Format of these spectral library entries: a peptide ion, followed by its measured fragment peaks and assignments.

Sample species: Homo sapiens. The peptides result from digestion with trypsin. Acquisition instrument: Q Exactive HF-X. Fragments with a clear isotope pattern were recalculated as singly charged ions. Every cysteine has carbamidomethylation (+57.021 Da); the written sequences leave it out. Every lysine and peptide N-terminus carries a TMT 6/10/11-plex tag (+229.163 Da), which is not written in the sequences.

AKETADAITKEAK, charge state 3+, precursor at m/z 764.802
155.1263 [1];
156.1235 [1];
158.1364 [1];
169.0976 [1];
173.1499 [2];
176.1599 [1];
230.1707 [18] "tag ion";
301.2078 [1] "b1";
342.1303 [2];
367.2296 [2];
376.2764 [6] "y1";
447.3137 [4] "y2";
463.3087 [5];
552.3098 [3];
576.3566 [2] "y3";
591.3672 [2];
623.3842 [3];
634.3780 [1];
650.3746 [3];
651.3792 [3];
662.4050 [1];
787.5095 [1] "b3";
798.4138 [5];
933.6165 [2] "y4";
955.5043 [2];
990.0775 [2];
1034.6628 [5] "y5";
1061.1370 [1];
1063.6664 [1];
1074.6218 [13] "b6";
1145.6587 [5] "b7";
1218.7845 [10] "y7";
1258.7439 [2] "b8";
1718.0568 [2];
1846.0948 [3] "b11";
1917.1331 [1] "b12";
1935.1429 [2];
1979.1470 [4];
1984.1605 [2];
2064.2400 [5];
2092.2483 [2];
2118.2600 [4];
2136.2769 [62];
2249.3762 [3];
2274.3914 [3];
2292.4001 [100] "precursor"
Posterior probability: 0.99

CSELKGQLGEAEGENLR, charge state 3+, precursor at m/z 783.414
102.0551 [3] "E immonium";
112.0871 [2] "R-NH3 immonium";
158.0928 [4] "y1-NH3";
173.1501 [3];
175.1194 [20] "y1";
176.1601 [2];
186.1534 [3];
187.0718 [3] "internal GE";
188.1602 [3];
200.1399 [2];
230.1709 [30] "tag ion";
271.1775 [3] "y2-NH3";
276.1675 [3];
288.2041 [3] "y2";
362.2069 [6] "a1";
385.2206 [4] "y3-NH3";
390.2019 [8] "b1";
402.2470 [9] "y3";
477.2343 [3] "b2";
578.2825 [3] "a3";
588.3116 [13] "y5";
606.2771 [10] "b3";
701.4053 [4];
717.3550 [2] "y6";
719.3611 [5] "b4";
736.3877 [2];
788.3920 [8] "y7";
919.4934 [2];
974.4562 [9] "y9";
1048.6254 [3] "a5";
1076.6207 [9] "b5";
1104.5763 [3];
1133.6414 [5] "b6";
1150.6687 [2];
1218.6627 [2];
1233.7057 [10] "a7";
1261.7010 [19] "b7";
1272.6198 [9] "y12";
1346.7905 [4] "a8";
1374.7855 [8] "b8";
1403.7219 [2];
1431.8077 [6] "b9";
1474.7595 [3];
1532.8571 [4] "a10";
1560.8506 [14] "b10";
1631.8868 [10] "b11";
1732.9364 [2] "a12";
1742.9688 [5] "y14";
1760.9316 [7] "b12";
1817.9530 [5] "b13";
1918.9988 [3];
1959.0417 [6] "y16";
2033.9805 [3];
2038.0004 [3];
2040.9987 [2];
2061.0378 [6] "b15";
2119.0710 [6];
2157.0781 [2] "b16-NH3";
2173.0815 [5];
2175.0896 [13];
2191.1101 [18];
2193.1160 [41];
2331.2188 [10];
2348.2361 [100] "precursor"
Posterior probability: 0.99

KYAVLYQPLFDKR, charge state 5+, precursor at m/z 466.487
101.0711 [9] "Q immonium";
110.0715 [1];
119.0494 [5];
120.0811 [3] "F immonium";
136.0761 [58] "Y immonium";
158.0928 [1] "y1-NH3";
175.1194 [9] "y1";
181.0976 [4];
183.1497 [9] "internal PL-CO";
211.1445 [4] "internal PL";
214.7617 [3];
230.1709 [12] "tag ion";
249.1604 [1];
292.1299 [3] "internal YQ";
375.2512 [3];
375.7499 [11] "b2++";
376.2765 [2];
378.1561 [2];
410.7689 [2];
416.2624 [2];
460.3111 [4];
473.2400 [2] "internal PLFD";
487.2993 [2];
515.3508 [2] "y2-NH3";
527.3403 [7];
532.3783 [56] "y2";
557.8326 [1] "y7-H2O++";
559.4348 [2] "a1";
587.4294 [6] "b1";
588.3467 [2];
630.3794 [3] "y3-NH3";
640.4247 [6];
641.3770 [1];
647.4053 [3] "y3";
659.3852 [3];
666.4114 [1];
722.4977 [9] "a2";
734.4411 [1];
777.4463 [3] "y4-NH3";
777.5405 [1];
793.5352 [28] "a3";
794.4749 [7] "y4";
821.5304 [84] "b3";
832.4660 [1];
847.4828 [4];
849.4943 [2];
850.4935 [4];
892.6041 [40] "a4";
907.5580 [9] "y5";
920.5989 [100] "b4";
961.5259 [1];
987.5848 [2] "y6-NH3";
989.6937 [4];
1004.6112 [83] "y6";
1005.6876 [10] "a5";
1033.6835 [79] "b5";
1115.6436 [16] "y7-NH3";
1132.6700 [2] "y7";
1168.7522 [5] "a6";
1196.7469 [11] "b6";
1213.7739 [5];
1260.6951 [4];
1295.7323 [2] "y8";
1324.8033 [3] "b7"
Posterior probability: 0.99